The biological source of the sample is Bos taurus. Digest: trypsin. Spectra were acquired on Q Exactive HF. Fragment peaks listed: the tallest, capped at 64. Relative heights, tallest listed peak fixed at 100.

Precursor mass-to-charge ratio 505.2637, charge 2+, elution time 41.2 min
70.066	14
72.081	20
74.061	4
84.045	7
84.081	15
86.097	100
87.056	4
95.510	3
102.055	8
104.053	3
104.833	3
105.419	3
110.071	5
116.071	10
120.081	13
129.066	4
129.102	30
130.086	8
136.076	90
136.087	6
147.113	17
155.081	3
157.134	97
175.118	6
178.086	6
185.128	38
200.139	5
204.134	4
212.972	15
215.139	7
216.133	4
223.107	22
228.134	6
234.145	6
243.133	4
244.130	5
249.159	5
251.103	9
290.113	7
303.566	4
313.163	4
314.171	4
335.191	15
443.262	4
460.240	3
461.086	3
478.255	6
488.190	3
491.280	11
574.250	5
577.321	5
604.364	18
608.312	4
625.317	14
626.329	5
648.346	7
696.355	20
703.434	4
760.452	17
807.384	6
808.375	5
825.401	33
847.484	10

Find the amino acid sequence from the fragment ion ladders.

The 2+ precursor ion, m/z 505.2637, has neutral mass 1008.513 Da.

y series from the C-terminal end, starting value H2O + H+ (19.018):
y1 147.113: +128.095 = K
y2 234.145: +87.032 = S
y3 335.191: +101.046 = T
y4 478.255: +143.064 = E(+14.02)
y5 625.317: +147.062 = F
y6 696.355: +71.038 = A
y7 825.401: +129.046 = E
Between the last y ion and the whole peptide (MH+): 184.12 = possibly A + L/I (order not shown)

b ladder, read from the N-terminal end, beginning with a proton (1.007):
b2 185.128: +184.121 = possibly A + L/I (order not shown)
b3 314.171: +129.043 = E

These singly charged ions give only part of the sequence: <gap 184.121>EAFE[+14.0157]TSK.

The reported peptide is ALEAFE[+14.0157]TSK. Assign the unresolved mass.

184.121 = AL (calculated 184.121)
Peptide mass: 1008.513 Da (calculated).

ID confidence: fairly high
Peak labels:
  74.061 imm(T)
  84.045 imm(E-H2O)
  84.081 imm(K-NH3)
  86.097 imm(L/I)
  102.055 imm(E)
  120.081 imm(F)
  129.102 y1-H2O
  130.086 y1-NH3
  147.113 y1
  157.134 a2
  185.128 b2
  215.139 int LE-CO
  216.133 y2-H2O
  234.145 y2
  243.133 int LE
  313.163 y5 2+
  314.171 b3
  335.191 y3
  460.240 y4-H2O
  478.255 y4
  625.317 y5
  696.355 y6
  807.384 y7-H2O
  808.375 y7-NH3
  825.401 y7